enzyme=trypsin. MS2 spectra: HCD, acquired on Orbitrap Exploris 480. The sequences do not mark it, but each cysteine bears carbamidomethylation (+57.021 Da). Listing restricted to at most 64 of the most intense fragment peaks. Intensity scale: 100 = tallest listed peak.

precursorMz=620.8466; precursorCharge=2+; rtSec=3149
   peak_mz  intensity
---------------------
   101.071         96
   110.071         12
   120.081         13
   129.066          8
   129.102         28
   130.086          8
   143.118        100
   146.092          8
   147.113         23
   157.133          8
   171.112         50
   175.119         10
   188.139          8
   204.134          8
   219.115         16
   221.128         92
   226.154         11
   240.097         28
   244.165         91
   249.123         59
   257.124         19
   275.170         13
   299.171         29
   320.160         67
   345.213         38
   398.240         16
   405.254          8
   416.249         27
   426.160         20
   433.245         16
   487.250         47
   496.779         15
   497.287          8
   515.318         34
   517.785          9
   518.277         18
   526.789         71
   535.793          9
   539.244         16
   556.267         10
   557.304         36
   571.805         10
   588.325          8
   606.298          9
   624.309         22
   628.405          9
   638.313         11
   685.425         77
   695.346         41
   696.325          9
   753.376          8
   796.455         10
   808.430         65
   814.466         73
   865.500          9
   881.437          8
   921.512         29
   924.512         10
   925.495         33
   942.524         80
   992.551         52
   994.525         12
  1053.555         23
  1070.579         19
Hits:
  GLQQEGLVATPK, probability 99%
Calculated monoisotopic mass: 1239.6823 Da
Error: -2.9 ppm
Bond coverage: 10 of 11
Residues whose order the peaks leave open: G1-L2
Annotation:
imm Q 101.071
y1-H2O 129.102
y1-NH3 130.086
a2 143.118
y1 147.113
b2 171.112
y2-H2O 226.154
y2 244.165
QQ internal 257.124
b3 299.171
y3 345.213
y4-H2O 398.240
y4 416.249
y5 515.318
y10-H2O++ 526.789
y10++ 535.793
b5-NH3 539.244
b5 556.267
y6 628.405
y7 685.425
y8-H2O 796.455
y8 814.466
y9-H2O 924.512
y9-NH3 925.495
y9 942.524
y10-NH3 1053.555
y10 1070.579
Likely interfering peptide: TFAIIAHPDAGK [z=2] - y2 204.134, b2 249.123, y3 275.170, b3 320.160, b4 433.245, y5 487.250, y6 624.309, y7 695.346, y8 808.430, y9 921.512, y10 992.551